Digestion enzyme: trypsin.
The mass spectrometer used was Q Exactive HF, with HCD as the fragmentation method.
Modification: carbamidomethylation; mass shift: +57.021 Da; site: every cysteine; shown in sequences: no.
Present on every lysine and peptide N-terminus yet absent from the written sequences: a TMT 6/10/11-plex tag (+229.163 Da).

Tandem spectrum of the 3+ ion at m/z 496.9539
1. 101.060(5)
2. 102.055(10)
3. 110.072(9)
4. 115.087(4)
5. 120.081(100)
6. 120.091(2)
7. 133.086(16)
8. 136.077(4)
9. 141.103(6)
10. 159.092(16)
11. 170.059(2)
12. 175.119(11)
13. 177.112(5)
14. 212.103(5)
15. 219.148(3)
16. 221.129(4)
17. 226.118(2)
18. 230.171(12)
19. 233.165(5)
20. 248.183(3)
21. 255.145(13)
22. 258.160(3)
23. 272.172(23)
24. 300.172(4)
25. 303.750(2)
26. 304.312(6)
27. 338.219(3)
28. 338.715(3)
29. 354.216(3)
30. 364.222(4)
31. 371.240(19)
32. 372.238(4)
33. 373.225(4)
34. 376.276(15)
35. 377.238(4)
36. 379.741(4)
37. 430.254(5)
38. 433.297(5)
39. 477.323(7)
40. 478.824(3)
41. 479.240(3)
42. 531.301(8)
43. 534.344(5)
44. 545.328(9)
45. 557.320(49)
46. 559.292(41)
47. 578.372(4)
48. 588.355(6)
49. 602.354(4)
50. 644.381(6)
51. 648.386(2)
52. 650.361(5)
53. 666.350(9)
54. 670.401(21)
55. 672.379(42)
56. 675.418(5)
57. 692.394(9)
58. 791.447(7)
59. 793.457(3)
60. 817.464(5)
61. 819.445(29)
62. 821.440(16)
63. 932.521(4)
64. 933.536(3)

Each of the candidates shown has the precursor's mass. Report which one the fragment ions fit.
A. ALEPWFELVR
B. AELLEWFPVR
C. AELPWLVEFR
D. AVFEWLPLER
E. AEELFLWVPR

Select E (AEELFLWVPR). Count of matched b and y ions: 1 for A, 3 for B, 3 for C, 1 for D and 11 for E.

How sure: 0.99
Peaks accounted for: imm(E) at 102.055, imm(F) at 120.081, imm(W) at 159.092, y_1 at 175.119, cleaved tag at 230.171, y_2-NH3 at 255.145, y_2 at 272.172, int(LW) at 300.172, y_3-NH3 at 354.216, y_3 at 371.240, b_2 at 430.254, a_3 at 531.301, y_4 at 557.320, b_3 at 559.292, a_4 at 644.381, y_5 at 670.401, b_4 at 672.379, a_5 at 791.447, y_6 at 817.464, b_5 at 819.445, b_6 at 932.521